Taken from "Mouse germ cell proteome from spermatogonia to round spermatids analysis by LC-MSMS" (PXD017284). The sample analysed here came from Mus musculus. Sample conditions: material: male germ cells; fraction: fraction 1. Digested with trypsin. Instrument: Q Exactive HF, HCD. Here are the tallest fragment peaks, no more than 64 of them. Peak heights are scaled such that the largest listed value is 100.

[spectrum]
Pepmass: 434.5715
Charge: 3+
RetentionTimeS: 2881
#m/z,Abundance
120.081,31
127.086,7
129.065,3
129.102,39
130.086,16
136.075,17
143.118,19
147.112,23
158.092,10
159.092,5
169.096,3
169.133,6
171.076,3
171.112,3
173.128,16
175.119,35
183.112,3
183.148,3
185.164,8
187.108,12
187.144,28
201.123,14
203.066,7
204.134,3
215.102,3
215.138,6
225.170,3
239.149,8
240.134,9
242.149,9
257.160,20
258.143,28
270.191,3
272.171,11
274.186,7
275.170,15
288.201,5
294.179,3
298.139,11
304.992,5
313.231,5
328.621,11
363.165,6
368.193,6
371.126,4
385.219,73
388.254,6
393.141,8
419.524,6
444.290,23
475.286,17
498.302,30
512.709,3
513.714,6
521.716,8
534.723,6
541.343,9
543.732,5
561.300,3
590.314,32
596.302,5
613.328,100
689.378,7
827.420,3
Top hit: RLDLDVDSLQK, very high
Modified residues: none
Molecular formula: C55H96N16O20
Precursor mass error: -4.6 ppm
Explained intensity: 59%
Bonds covered: 9 of 10
Taxon: Mus musculus
Neutral mass: 1300.693 Da
Fragment assignments: b2-NH3^2 127.086; y1-H2O 129.102; y1-NH3 130.086; y1 147.112; int SL-CO 173.128; int SL-H2O 183.112; int DV-CO 187.108; int SL 201.123; int DS 203.066; int DV 215.102; int LQ 242.149; y2-H2O 257.160; y2-NH3 258.143; b2 270.191; y2 275.170; b3-NH3 368.193; b3 385.219; y3 388.254; y4 475.286; b4 498.302; y5 590.314; b5-NH3 596.302; b5 613.328; y6 689.378; b7 827.420